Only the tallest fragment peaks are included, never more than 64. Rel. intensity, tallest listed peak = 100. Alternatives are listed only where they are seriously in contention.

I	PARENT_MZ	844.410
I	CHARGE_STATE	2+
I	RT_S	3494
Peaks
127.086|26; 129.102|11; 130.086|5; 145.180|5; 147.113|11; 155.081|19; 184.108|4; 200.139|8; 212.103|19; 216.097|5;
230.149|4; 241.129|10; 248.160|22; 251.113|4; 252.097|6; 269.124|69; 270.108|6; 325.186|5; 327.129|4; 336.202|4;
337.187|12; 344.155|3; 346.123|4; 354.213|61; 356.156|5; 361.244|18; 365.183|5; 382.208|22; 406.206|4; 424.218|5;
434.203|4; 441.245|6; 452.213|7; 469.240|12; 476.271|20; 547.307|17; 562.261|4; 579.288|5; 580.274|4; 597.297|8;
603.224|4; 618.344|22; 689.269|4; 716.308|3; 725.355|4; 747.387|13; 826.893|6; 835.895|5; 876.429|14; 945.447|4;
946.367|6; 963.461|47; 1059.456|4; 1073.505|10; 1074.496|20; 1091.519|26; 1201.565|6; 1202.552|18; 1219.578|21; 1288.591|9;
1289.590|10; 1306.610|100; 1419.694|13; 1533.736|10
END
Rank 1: GPNISQQSEQ[+0.9840]AADLTK
Estimated confidence: confident, 99%
Formula: C69H114N20O29
Matched intensity: 90%
Order not fixed by the main ion series: G1-P2
Assigned peaks:
* 147.11 = y1
* 248.16 = y2
* 361.24 = y3
* 476.27 = y4
* 547.31 = y5
* 618.34 = y6
* 747.39 = y7
* 876.43 = y8
* 963.46 = y9
* 1091.52 = y10
* 1219.58 = y11
* 1306.61 = y12
* 1419.69 = y13
* 1533.74 = y14
* 155.08 = b2
* 269.12 = b3
* 382.21 = b4
* 469.24 = b5
* 597.30 = b6
* 725.36 = b7
* 129.10 = y1-H2O
* 130.09 = y1-NH3
* 230.15 = y2-H2O
* 945.45 = y9-H2O
* 1073.51 = y10-H2O
* 1074.50 = y10-NH3
* 1201.57 = y11-H2O
* 1202.55 = y11-NH3
* 1288.59 = y12-H2O
* 1289.59 = y12-NH3
* 251.11 = b3-H2O
* 252.10 = b3-NH3
* 365.18 = b4-NH3
* 452.21 = b5-NH3
* 579.29 = b6-H2O
* 580.27 = b6-NH3
* 127.09 = a2
* 241.13 = a3
* 354.21 = a4
* 441.25 = a5
* 835.90 = p-NH3 2+
* 184.11 = internal PN-CO
* 212.10 = internal PN
* 216.10 = internal SQ
* 325.19 = internal PNI
* 344.16 = internal SQQ
* 346.12 = internal SEQ[+0.9840]

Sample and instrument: The biological material was derived from Marchantia polymorpha. Digestion: trypsin. Which instrument and fragmentation? Orbitrap Exploris 480 and HCD.